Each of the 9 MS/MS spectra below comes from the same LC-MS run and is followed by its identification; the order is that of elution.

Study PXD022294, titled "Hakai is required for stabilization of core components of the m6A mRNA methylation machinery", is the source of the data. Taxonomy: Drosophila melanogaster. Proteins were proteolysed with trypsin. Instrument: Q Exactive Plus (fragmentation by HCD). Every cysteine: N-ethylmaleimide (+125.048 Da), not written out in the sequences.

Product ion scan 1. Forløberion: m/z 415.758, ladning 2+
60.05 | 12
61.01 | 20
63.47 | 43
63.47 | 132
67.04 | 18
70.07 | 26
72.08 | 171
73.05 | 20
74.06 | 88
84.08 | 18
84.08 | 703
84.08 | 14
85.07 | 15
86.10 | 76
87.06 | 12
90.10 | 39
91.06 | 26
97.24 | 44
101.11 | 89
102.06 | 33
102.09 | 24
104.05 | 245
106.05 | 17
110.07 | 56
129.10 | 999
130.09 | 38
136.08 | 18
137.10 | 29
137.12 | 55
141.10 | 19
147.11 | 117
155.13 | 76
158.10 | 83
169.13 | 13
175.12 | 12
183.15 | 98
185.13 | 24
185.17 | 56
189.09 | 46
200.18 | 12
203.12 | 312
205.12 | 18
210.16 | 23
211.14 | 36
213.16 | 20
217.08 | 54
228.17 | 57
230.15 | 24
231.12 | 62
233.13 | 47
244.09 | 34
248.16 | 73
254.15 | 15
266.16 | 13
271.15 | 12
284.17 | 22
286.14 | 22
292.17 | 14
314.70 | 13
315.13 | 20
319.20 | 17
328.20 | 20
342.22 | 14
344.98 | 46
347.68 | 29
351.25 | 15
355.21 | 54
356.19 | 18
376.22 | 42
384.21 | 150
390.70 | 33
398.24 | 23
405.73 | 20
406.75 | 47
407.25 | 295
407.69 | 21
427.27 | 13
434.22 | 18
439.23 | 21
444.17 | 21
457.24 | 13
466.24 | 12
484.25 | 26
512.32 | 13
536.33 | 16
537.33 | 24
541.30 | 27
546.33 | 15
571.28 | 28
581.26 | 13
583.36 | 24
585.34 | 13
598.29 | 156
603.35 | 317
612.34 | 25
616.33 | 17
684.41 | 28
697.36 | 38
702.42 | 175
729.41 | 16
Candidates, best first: {"KVGGLGATK": "very strong"}
Intensity explained: 54%; Protein match: ADP-ribosylation factor GTPase activating protein 3, isoform H (ArfGAP3, A8JNX0); Protein positions: 229-237; Taxon: Drosophila melanogaster
Peak assignments:
147.11  y1
248.16  y2
319.20  y3
376.22  y4
546.33  y6
603.35  y7
702.42  y8
228.17  b2
512.32  b6
583.36  b7
684.41  b8
129.10  y1-18
130.09  y1-17
230.15  y2-18
585.34  y7-18
210.16  b2-18
211.14  b2-17
101.11  a1
200.18  a2
406.75  parent-18(2+)
407.25  parent-17(2+)
72.08  imm V
74.06  imm T
84.08  imm K-17
86.10  imm L/I

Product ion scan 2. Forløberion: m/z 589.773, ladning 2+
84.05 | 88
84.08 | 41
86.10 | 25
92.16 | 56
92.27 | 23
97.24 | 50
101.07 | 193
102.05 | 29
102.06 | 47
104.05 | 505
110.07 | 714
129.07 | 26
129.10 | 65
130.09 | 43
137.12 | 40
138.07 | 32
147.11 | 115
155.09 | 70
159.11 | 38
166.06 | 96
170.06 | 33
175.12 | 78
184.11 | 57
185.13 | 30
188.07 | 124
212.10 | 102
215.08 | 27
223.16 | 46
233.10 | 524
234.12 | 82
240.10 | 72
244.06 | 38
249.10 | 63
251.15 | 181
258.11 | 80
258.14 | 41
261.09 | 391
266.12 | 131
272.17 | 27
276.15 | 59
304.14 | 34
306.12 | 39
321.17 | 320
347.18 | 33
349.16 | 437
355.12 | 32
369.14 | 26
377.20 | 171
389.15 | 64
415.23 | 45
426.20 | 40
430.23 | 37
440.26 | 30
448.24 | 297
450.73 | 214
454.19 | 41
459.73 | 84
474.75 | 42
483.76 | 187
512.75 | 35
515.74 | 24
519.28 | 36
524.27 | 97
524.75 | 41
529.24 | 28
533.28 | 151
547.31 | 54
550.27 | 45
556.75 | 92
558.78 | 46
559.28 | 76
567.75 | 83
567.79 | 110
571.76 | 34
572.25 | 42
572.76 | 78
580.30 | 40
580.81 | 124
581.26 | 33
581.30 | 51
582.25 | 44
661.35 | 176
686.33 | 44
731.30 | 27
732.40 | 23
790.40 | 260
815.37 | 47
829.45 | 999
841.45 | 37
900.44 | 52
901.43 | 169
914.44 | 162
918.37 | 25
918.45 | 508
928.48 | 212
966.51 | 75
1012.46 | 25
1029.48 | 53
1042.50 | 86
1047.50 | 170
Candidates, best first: {"MEQENVATEK": "very strong"}
Intensity explained: 40%
Peak assignments:
147.11  y1
276.15  y2
377.20  y3
448.24  y4
547.31  y5
661.35  y6
790.40  y7
918.45  y8
459.73  y8(2+)
1047.50  y9
261.09  b2
389.15  b3
731.30  b6
129.10  y1-18
130.09  y1-17
258.14  y2-18
430.23  y4-18
900.44  y8-18
901.43  y8-17
450.73  y8-18(2+)
1029.48  y9-18
515.74  y9-17(2+)
233.10  a2
581.26  parent-17(2+)
84.05  imm E-18
84.08  imm K-17
101.07  imm Q
102.06  imm E
104.05  imm M

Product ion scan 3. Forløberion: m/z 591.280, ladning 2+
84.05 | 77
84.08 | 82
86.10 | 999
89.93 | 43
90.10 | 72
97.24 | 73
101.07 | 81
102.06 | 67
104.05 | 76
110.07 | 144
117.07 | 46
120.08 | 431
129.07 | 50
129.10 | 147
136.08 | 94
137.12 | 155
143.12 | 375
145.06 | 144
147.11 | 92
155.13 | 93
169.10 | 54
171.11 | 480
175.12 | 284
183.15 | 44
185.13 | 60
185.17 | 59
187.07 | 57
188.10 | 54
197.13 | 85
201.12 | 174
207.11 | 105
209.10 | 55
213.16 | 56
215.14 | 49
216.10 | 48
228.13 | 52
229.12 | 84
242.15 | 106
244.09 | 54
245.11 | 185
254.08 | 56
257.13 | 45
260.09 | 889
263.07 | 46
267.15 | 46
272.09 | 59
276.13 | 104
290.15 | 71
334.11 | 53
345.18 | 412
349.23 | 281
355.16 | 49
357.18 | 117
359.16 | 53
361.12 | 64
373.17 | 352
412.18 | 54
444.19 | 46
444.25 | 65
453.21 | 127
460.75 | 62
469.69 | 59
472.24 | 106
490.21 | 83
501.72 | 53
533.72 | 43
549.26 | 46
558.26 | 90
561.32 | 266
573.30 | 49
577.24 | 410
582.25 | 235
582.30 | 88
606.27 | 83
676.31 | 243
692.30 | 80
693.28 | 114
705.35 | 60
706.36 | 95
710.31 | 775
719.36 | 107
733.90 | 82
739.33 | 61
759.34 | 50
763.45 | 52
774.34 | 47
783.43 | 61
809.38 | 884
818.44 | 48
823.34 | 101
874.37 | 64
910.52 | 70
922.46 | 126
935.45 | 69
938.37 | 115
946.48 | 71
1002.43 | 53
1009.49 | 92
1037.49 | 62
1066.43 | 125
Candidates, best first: {"SGDIVQEYDR": "very strong"}
Intensity explained: 44%; Protein match: Pre-mRNA-processing factor 17 (CDC40, Q9VD52); Protein positions: 404-413; Taxon: Drosophila melanogaster
Peak assignments:
175.12  y1
290.15  y2
453.21  y3
582.25  y4
710.31  y5
809.38  y6
922.46  y7
1037.49  y8
145.06  b2
260.09  b3
373.17  b4
472.24  b5
692.30  y5-18
693.28  y5-17
355.16  b4-18
117.07  a2
345.18  a4
444.25  a5
84.05  imm E-18
86.10  imm L/I
101.07  imm Q
102.06  imm E
136.08  imm Y
Likely also present: LGADM(ox)VSCSR [z=2] - b2 171.11, b3 242.15, b4 357.18, y3 490.21, y4 577.24, y5 676.31, y6 823.34, y7 938.37, y9 1066.43

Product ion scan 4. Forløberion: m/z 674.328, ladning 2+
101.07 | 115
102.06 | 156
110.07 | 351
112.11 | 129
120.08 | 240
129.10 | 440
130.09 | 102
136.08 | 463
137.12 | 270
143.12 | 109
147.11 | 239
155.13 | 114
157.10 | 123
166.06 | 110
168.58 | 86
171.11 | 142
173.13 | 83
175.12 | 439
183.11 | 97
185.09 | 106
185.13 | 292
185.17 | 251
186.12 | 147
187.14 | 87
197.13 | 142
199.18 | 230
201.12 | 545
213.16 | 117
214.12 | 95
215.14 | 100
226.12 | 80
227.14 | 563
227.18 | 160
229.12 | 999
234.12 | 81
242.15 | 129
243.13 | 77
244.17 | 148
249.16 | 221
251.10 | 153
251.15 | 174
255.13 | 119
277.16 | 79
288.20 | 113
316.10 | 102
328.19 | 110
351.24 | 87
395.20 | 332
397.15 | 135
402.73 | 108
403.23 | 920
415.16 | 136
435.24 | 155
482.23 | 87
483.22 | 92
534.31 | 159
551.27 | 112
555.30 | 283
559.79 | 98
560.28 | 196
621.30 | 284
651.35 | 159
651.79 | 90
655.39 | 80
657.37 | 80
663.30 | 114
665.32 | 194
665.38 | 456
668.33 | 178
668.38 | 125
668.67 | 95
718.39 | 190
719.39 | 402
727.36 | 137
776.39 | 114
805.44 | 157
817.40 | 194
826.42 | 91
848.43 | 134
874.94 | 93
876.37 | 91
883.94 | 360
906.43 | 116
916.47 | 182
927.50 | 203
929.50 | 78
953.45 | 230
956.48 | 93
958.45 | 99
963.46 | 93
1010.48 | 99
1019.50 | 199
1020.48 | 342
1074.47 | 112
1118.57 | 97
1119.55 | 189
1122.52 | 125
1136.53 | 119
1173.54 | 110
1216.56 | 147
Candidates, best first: {"CSVVGRPEYGR": "strong"}
Intensity explained: 17%; Protein match: Regulator of chromosome condensation (Rcc1, P25171); Protein positions: 314-324; Taxon: Drosophila melanogaster
Peak assignments:
175.12  y1
395.20  y3
621.30  y5
316.10  b2
415.16  b3
727.36  b6
953.45  b8
1173.54  b10
817.40  y7-17
916.47  y8-17
397.15  b3-18
665.32  parent-18(2+)
102.06  imm E
136.08  imm Y

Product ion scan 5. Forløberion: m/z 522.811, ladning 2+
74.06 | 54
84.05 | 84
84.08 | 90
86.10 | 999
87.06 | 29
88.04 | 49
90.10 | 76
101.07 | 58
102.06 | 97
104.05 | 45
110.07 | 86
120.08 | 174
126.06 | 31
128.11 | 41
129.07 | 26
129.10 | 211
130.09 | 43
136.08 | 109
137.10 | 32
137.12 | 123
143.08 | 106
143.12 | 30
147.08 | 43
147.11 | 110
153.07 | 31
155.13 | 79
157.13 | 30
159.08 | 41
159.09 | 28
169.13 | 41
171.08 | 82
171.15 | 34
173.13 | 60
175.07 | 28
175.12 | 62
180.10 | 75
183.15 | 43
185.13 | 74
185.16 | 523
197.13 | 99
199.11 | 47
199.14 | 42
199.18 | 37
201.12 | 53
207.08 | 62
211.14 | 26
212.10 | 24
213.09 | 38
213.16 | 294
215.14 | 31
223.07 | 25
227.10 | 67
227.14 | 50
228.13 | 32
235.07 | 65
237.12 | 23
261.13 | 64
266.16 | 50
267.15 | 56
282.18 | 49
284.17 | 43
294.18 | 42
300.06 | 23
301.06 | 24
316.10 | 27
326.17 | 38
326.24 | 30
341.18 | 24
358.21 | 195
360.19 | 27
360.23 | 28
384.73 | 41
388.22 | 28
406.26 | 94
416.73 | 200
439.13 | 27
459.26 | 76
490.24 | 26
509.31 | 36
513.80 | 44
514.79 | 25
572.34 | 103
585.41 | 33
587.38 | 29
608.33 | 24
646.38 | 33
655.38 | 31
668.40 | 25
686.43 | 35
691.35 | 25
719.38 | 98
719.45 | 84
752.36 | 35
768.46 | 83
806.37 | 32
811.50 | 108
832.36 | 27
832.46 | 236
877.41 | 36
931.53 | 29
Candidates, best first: {"LVLM(ox)LTPNK": "very strong"}
Intensity explained: 50%; Protein match: Relative of woc, isoform C (row, A0A0B4KER0); Protein positions: 259-267; Taxon: Drosophila melanogaster
Peak assignments:
147.11  y1
358.21  y3
459.26  y4
572.34  y5
360.19  y6(2+)
832.46  y7
416.73  y7(2+)
931.53  y8
213.16  b2
326.24  b3
129.10  y1-18
130.09  y1-17
341.18  y3-17
655.38  y6-64
768.46  y7-64
384.73  y7-64(2+)
185.16  a2
197.13  internal LT-18
199.11  internal TP
212.10  internal PN
215.14  internal LT
261.13  internal LM(ox)
74.06  imm T
84.08  imm K-17
86.10  imm L/I
87.06  imm N
104.05  imm M

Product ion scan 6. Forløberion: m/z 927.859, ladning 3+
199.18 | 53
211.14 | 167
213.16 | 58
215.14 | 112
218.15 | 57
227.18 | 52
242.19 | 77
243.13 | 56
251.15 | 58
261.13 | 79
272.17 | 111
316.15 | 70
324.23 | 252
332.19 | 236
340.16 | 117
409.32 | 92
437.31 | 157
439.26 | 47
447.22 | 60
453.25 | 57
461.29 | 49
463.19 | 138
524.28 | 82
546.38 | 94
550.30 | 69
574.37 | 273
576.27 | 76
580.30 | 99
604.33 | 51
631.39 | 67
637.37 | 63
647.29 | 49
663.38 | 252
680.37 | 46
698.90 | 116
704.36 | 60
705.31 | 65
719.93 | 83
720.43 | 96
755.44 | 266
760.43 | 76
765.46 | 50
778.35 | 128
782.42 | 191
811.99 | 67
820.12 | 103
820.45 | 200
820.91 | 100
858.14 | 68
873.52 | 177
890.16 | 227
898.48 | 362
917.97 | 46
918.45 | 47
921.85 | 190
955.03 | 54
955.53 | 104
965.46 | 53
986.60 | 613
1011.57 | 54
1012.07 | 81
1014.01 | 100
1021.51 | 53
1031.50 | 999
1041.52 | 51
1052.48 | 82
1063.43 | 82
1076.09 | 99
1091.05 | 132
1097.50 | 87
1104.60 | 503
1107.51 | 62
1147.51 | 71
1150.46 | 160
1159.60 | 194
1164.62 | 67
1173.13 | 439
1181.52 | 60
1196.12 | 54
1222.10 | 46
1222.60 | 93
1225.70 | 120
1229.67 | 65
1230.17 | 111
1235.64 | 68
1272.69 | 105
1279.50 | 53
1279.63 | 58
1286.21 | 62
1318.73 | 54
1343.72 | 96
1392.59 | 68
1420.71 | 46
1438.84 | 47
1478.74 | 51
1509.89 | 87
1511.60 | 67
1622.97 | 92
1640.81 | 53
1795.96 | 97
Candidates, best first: {"IPIIHGELIPNQLALKPTESVADGQK": "very strong"}
Intensity explained: 72%
Peak assignments:
332.19  y3
447.22  y4
704.36  y7
1031.50  y10
1159.60  y11
580.30  y11(2+)
1272.69  y12
1343.72  y13
1795.96  y17
898.48  y17(2+)
955.03  y18(2+)
1011.57  y19(2+)
1076.09  y20(2+)
1104.60  y21(2+)
1173.13  y22(2+)
1229.67  y23(2+)
820.12  y23(3+)
1286.21  y24(2+)
890.16  y25(3+)
211.14  b2
324.23  b3
437.31  b4
574.37  b5
631.39  b6
760.43  b7
873.52  b8
986.60  b9
663.38  b12(2+)
1438.84  b13
719.93  b13(2+)
1509.89  b14
755.44  b14(2+)
1622.97  b15
811.99  b15(2+)
1225.70  b23(2+)
1164.62  y22-17(2+)
409.32  a4
546.38  a5
921.85  parent-18(3+)
199.18  internal II-28
215.14  internal EL-28
227.18  internal II
242.19  internal LK
243.13  internal EL
251.15  internal IH
316.15  internal ESV
340.16  internal PNQ
453.25  internal IPNQ
461.29  internal PIIH
524.28  internal PNQLA
637.37  internal PNQLAL
720.43  b13(2+) 13C
820.45  y23(3+) 13C
955.53  y18(2+) 13C
1012.07  y19(2+) 13C
1230.17  y23(2+) 13C

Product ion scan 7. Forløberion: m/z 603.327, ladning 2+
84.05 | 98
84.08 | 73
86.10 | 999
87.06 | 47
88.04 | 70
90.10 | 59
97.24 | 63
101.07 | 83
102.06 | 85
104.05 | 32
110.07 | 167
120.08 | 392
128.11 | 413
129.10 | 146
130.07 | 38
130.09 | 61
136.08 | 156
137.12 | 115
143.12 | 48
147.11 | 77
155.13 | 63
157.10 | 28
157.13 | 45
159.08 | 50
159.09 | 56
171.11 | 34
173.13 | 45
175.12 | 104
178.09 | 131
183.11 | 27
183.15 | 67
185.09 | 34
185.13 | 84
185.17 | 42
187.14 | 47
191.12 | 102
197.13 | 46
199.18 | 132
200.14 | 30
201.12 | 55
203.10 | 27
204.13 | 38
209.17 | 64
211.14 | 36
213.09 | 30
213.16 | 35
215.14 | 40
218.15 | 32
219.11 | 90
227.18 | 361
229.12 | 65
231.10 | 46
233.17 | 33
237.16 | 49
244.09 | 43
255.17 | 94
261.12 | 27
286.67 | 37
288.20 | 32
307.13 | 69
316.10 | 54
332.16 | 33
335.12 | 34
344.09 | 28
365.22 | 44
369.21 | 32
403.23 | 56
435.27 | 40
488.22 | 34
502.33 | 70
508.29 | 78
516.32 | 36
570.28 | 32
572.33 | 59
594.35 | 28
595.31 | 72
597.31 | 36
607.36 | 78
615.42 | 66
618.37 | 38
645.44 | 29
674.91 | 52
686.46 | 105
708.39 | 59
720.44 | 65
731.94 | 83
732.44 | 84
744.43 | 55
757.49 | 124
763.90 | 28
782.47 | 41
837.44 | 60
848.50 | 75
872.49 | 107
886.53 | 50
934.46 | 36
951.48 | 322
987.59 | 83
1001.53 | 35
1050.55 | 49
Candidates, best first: {"SLSSSDILDLR": "strong"}
Intensity explained: 18%; Protein match: Bent, isoform F (bt, D1YSG0); Protein positions: 8671-8681; Taxon: Drosophila melanogaster
Peak assignments:
175.12  y1
288.20  y2
403.23  y3
516.32  y4
744.43  y6
201.12  b2
183.11  b2-18
173.13  a2
86.10  imm L/I
88.04  imm D

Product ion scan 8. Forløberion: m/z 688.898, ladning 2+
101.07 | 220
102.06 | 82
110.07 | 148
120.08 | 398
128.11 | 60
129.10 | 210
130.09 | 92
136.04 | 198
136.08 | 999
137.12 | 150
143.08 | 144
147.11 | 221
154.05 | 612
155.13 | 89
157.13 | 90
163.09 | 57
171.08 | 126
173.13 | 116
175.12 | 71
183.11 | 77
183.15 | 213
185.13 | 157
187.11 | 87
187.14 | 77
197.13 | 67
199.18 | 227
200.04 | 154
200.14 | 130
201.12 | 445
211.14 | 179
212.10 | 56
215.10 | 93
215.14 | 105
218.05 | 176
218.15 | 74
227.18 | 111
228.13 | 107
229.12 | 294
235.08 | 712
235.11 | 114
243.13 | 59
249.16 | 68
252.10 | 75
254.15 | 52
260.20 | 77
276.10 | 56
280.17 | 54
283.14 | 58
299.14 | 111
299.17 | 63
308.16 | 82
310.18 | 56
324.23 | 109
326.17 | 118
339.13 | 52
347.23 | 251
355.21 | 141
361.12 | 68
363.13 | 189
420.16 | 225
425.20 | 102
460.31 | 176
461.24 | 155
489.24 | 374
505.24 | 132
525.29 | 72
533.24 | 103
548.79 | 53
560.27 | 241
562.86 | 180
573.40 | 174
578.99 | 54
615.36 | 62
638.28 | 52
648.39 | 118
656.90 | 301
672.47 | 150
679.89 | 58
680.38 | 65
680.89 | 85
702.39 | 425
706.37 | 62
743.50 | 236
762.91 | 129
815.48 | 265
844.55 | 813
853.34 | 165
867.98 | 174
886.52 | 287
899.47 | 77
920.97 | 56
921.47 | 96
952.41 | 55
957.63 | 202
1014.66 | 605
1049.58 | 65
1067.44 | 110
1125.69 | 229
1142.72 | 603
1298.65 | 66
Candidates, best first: {"SM(ox)QGITAVLLSLK": "very strong"}
Intensity explained: 39%; Protein match: Vacuolar protein sorting-associated protein 45 (Vps45, Q9VHB5); Protein positions: 159-171; Taxon: Drosophila melanogaster
Peak assignments:
147.11  y1
260.20  y2
347.23  y3
460.31  y4
573.40  y5
672.47  y6
743.50  y7
844.55  y8
957.63  y9
1014.66  y10
1142.72  y11
235.08  b2
363.13  b3
420.16  b4
533.24  b5
129.10  y1-18
130.09  y1-17
1125.69  y11-17
562.86  y11-18(2+)
171.08  b2-64
299.14  b3-64
899.47  b9-18
505.24  a5
656.90  parent-64(2+)
679.89  parent-18(2+)
680.38  parent-17(2+)
299.17  internal QGI
101.07  imm Q
680.89  parent-17(2+) 13C

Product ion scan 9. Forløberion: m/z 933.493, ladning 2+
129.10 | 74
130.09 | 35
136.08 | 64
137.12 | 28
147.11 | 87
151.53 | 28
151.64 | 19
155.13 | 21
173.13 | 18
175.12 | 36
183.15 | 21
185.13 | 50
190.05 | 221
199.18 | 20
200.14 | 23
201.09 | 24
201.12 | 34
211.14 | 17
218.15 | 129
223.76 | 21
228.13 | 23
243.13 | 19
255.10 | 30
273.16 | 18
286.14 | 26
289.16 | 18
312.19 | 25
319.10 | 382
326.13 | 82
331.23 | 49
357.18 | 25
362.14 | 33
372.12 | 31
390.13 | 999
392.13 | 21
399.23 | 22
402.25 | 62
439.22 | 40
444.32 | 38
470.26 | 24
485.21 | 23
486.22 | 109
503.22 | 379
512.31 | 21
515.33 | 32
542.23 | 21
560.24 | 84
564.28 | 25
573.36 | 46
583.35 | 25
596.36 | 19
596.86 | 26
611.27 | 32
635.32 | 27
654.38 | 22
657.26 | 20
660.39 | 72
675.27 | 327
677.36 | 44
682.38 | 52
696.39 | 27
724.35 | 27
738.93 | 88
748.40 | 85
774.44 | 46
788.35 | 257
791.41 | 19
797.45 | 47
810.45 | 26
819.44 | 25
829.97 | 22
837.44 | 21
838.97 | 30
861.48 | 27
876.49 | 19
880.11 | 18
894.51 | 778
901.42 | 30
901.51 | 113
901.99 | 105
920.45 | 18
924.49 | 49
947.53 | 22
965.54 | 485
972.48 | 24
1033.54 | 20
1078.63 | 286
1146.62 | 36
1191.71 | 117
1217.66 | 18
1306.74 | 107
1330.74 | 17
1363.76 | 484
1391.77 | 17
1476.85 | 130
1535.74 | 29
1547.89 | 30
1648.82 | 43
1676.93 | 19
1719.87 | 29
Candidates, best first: {"(ac)-M(ox)EALGDLLAPHSELIAK": "very strong"}
Intensity explained: 84%; Protein match: Sugar transporter SWEET (Dmel\CG7272, Q9VUN8); Protein positions: 1-17; Taxon: Drosophila melanogaster
Peak assignments:
147.11  y1
218.15  y2
331.23  y3
444.32  y4
573.36  y5
660.39  y6
797.45  y7
894.51  y8
965.54  y9
1078.63  y10
1191.71  y11
596.36  y11(2+)
1306.74  y12
1363.76  y13
682.38  y13(2+)
1476.85  y14
738.93  y14(2+)
1547.89  y15
774.44  y15(2+)
1676.93  y16
838.97  y16(2+)
190.05  b1
319.10  b2
390.13  b3
503.22  b4
560.24  b5
675.27  b6
788.35  b7
972.48  b9
1535.74  b14
1648.82  b15
1719.87  b16
129.10  y1-18
130.09  y1-17
200.14  y2-18
201.12  y2-17
876.49  y8-18
947.53  y9-18
829.97  y16-18(2+)
255.10  b2-64
326.13  b3-64
372.12  b3-18
439.22  b4-64
485.21  b4-18
542.23  b5-18
611.27  b6-64
657.26  b6-18
724.35  b7-64
837.44  b8-64
362.14  a3
924.49  parent-18(2+)
185.13  internal AL
201.09  internal EA
243.13  internal EL
286.14  internal LGD
357.18  internal ALGD
399.23  internal LGDL
564.28  internal PHSEL
677.36  internal PHSELI
596.86  y11(2+) 13C